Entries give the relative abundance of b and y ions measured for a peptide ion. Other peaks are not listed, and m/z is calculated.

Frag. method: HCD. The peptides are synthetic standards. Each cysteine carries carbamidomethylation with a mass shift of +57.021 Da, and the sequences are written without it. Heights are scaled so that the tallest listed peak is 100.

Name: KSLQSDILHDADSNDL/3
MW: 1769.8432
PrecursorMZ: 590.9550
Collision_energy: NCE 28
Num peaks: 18
132.102 35 y1+
216.134 2 b2+
247.129 21 y2+
329.218 2 b3+
330.172 2 b6++
457.277 2 b4+
511.785 4 b9++
569.299 11 b10++
604.817 14 b11++
659.336 10 b6+
662.331 66 b12++
705.847 22 b13++
762.868 34 b14++
772.420 5 b7+
820.382 100 b15++
885.504 7 b8+
1022.563 3 b9+
1137.590 2 b10+

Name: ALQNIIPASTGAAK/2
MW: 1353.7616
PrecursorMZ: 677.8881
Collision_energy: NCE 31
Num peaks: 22
147.113 2 y1+
185.128 11 b2+
218.150 2 y2+
289.187 1 y3+
313.187 14 b3+
346.208 5 y4+
351.693 3 y8++
408.235 1 y9++
427.230 22 b4+
447.256 4 y5+
534.288 6 y6+
540.314 24 b5+
585.828 2 y12++
605.325 3 y7+
642.370 1 y13++
653.398 3 b6+
702.378 100 y8+
815.462 50 y9+
928.546 9 y10+
1042.589 15 y11+
1137.626 1 b12+
1170.648 1 y12+

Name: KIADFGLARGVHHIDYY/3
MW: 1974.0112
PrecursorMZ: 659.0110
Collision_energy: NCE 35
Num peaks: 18
182.081 76 y1+
242.186 28 b2+
313.223 7 b3+
345.145 56 y2+
428.250 22 b4+
633.359 100 b12++
700.857 7 y12++
701.889 51 b13++
710.314 49 y5+
758.431 17 b14++
774.391 36 y13++
815.944 26 b15++
831.905 12 y14++
847.373 18 y6+
867.423 81 y15++
923.965 41 y16++
972.562 10 b9+
1265.711 21 b12+

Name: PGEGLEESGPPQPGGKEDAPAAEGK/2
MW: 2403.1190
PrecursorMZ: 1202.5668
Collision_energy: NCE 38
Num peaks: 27
147.113 10 y1+
155.081 26 b2+
204.134 33 y2+
284.124 43 b3+
333.177 21 y3+
341.146 46 b4+
404.214 35 y4+
454.230 25 b5+
475.251 10 y5+
572.304 100 y6+
583.272 30 b6+
643.341 52 y7+
712.315 22 b7+
758.368 10 y8+
759.365 6 b16++
774.886 5 y16++
799.347 15 b8+
856.368 9 b9+
887.411 10 y9+
953.421 9 b10+
1050.474 7 b11+
1072.527 7 y11+
1129.548 8 y12+
1178.532 17 b12+
1226.601 58 y13+
1451.713 7 y15+
1548.765 10 y16+

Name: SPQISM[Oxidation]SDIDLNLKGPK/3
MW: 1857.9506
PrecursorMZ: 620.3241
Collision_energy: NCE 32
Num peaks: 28
147.113 15 y1+
185.092 29 b2+
244.166 14 y2+
301.187 56 y3+
313.151 33 b3+
328.708 3 y6++
385.250 33 y7++
426.235 42 b4+
429.282 24 y4+
442.764 16 y8++
499.306 17 y9++
513.267 8 b5+
542.366 26 y5+
556.819 7 y10++
600.335 16 y11++
656.409 57 y6+
660.302 11 b6+
673.853 15 y12++
717.369 57 y13++
769.493 47 y7+
773.911 31 y14++
837.940 10 y15++
862.361 31 b8+
884.520 100 y8+
997.604 29 y9+
1090.472 10 b10+
1112.631 13 y10+
1199.663 27 y11+

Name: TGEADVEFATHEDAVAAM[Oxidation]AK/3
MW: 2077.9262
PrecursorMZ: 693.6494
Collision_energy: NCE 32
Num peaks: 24
147.113 42 y1+
159.076 100 b2+
218.150 32 y2+
288.119 73 b3+
359.156 22 b4+
365.185 22 y3+
436.222 16 y4+
474.183 28 b5+
507.260 32 y5+
529.750 22 y10++
580.274 26 y11++
606.328 11 y6+
615.793 25 y12++
677.365 10 y7+
689.327 38 y13++
753.848 47 y14++
792.392 11 y8+
803.383 28 y15++
860.896 52 y16++
896.415 48 y17++
921.435 28 y9+
960.936 17 y18++
1058.494 20 y10+
1159.541 23 y11+

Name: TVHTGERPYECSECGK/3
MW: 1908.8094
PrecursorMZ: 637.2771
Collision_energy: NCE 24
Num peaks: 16
147.113 3 y1+
201.123 14 b2+
204.134 4 y2+
338.182 36 b3+
364.165 7 y3+
391.201 3 b7++
439.230 10 b4+
643.269 6 y10++
665.796 2 b11++
707.790 4 y11++
736.301 48 y12++
740.270 3 y6+
773.833 5 b13++
786.825 100 y13++
853.849 3 b14++
855.354 82 y14++

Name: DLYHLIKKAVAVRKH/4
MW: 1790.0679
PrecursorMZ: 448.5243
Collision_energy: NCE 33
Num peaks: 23
156.077 100 y1+
229.118 14 b2+
284.172 3 y2+
305.693 2 y5++
346.229 8 y9+++
355.227 6 y6++
390.746 8 y7++
421.619 5 y11+++
440.273 3 y3+
454.793 11 y8++
467.305 41 y12+++
518.841 10 y9++
521.660 39 y13+++
529.241 5 b4+
539.341 9 y4+
575.383 10 y10++
610.378 24 y5+
631.925 26 y11++
642.325 5 b5+
700.454 3 y12++
709.447 11 y6+
780.484 14 y7+
908.579 3 y8+

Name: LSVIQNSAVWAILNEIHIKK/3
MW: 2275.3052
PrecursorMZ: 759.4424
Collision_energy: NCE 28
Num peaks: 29
147.113 7 y1+
201.123 30 b2+
275.208 10 y2+
300.192 22 b3+
388.292 5 y3+
413.276 9 b4+
497.806 1 y8++
525.351 9 y4+
541.334 1 b5+
589.866 2 y10++
638.435 2 y5+
655.377 1 b6+
682.906 10 y11++
767.477 2 y6+
767.959 8 y13++
811.475 17 y14++
813.446 2 b8+
868.496 56 y15++
881.520 15 y7+
912.515 2 b9+
932.526 100 y16++
989.068 70 y17++
994.604 16 y8+
1038.602 21 y18++
1082.118 21 y19++
1107.688 11 y9+
1178.726 12 y10+
1364.805 13 y11+
1463.873 2 y12+

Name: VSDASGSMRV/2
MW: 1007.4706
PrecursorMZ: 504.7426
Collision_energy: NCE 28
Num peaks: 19
118.086 1 y1+
187.108 33 b2+
274.187 2 y2+
302.135 27 b3+
318.660 1 y6++
354.179 1 y7++
373.172 9 b4+
405.228 4 y3+
411.692 1 y8++
446.203 5 b9++
455.208 4 y9++
460.204 3 b5+
492.260 7 y4+
549.281 50 y5+
636.313 86 y6+
707.350 51 y7+
822.377 100 y8+
891.399 12 b9+
909.409 88 y9+

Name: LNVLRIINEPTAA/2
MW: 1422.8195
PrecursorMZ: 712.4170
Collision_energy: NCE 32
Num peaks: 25
161.092 15 y2+
228.134 39 b2+
262.140 7 y3+
327.203 13 b3+
355.240 1 b6++
359.193 55 y4+
411.782 1 b7++
440.287 1 b4+
468.803 4 b8++
488.235 2 y5+
533.324 11 b9++
581.851 2 b10++
596.388 14 b5+
632.375 3 b11++
667.893 2 b12++
709.472 15 b6+
715.362 1 y7+
822.556 32 b7+
936.599 30 b8+
984.547 5 y9+
1065.641 100 b9+
1097.631 8 y10+
1196.700 5 y11+
1263.742 7 b11+
1310.743 1 y12+

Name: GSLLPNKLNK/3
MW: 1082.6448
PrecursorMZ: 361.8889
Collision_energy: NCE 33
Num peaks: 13
145.061 19 b2+
147.113 30 y1+
258.145 5 b3+
261.156 23 y2+
308.692 4 y5++
357.219 100 y6++
374.240 29 y3+
413.761 11 y7++
502.335 23 y4+
582.325 3 b6+
616.378 42 y5+
713.430 70 y6+
826.515 2 y7+

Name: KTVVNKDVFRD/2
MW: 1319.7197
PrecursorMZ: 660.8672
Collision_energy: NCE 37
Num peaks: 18
230.150 14 b2+
290.146 8 y2+
329.218 11 b3+
428.287 8 b4+
437.214 13 y3+
447.227 13 y7++
496.762 14 y8++
536.283 76 y4+
546.296 27 y9++
594.348 7 b10++
596.820 13 y10++
651.310 42 y5+
779.405 39 y6+
785.452 6 b7+
893.448 100 y7+
992.516 87 y8+
1091.584 63 y9+
1192.632 46 y10+

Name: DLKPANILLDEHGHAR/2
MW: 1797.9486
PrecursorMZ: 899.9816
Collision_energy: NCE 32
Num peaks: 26
175.119 12 y1+
229.118 4 b2+
246.156 5 y2+
357.213 4 b3+
383.215 5 y3+
440.236 16 y4+
454.266 4 b4+
525.303 3 b5+
577.295 21 y5+
637.834 8 y11++
673.352 5 y12++
706.338 41 y6+
721.879 81 y13++
752.430 4 b7+
777.407 6 b14++
785.926 22 y14++
821.365 25 y7+
842.468 8 y15++
865.514 3 b8+
934.449 32 y8+
1047.533 49 y9+
1093.625 2 b10+
1160.617 14 y10+
1274.660 14 y11+
1345.697 9 y12+
1442.750 100 y13+